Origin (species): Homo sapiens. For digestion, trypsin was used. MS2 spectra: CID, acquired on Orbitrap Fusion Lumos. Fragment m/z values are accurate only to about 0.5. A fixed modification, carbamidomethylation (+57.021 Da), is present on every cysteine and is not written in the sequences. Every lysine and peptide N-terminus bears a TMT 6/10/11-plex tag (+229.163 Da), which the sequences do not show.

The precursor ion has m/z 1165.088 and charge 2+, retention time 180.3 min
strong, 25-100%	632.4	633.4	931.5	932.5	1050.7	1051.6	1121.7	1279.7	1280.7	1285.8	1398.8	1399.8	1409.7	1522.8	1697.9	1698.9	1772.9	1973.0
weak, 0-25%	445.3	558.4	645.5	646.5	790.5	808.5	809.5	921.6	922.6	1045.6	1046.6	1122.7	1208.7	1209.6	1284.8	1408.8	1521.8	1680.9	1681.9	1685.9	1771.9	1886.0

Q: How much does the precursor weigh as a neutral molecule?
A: 2328.161 Da = 2 × (m/z − 1.00728).

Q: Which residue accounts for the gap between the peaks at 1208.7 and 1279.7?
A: It works out to 71.0, which fits alanine (A) (residue mass 71.0).

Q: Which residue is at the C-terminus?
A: It is arginine (R).

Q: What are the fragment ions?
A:
y5 632.4
y8 +PSD 931.5
y9 +N 1045.6
y10 +Y 1208.7
y11 +A 1279.7
y12 +E 1408.8
y13 +L 1521.8
y15 +SY 1771.9
b2 +QS 445.3
b3 +L 558.4
b4 +S 645.5
b5 +Y 808.5
b6 +L 921.6
b7 +E 1050.7
b8 +A 1121.7
b9 +Y 1284.8
b10 +N 1398.8
b13 +PSD 1697.9
b5-18 790.5
b13-17 1680.9
y5 isotope 633.4
b4 isotope 646.5
b5 isotope 809.5
b6 isotope 922.6
y8 isotope 932.5
b7 isotope 1051.6
b13-17 isotope 1681.9

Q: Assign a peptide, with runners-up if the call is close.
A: QSLSYLEAYNPSDGTWLR (very strong, 99%)

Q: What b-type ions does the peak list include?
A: b2, b3, b4, b5, b6, b7, b8, b9, b10 and b13.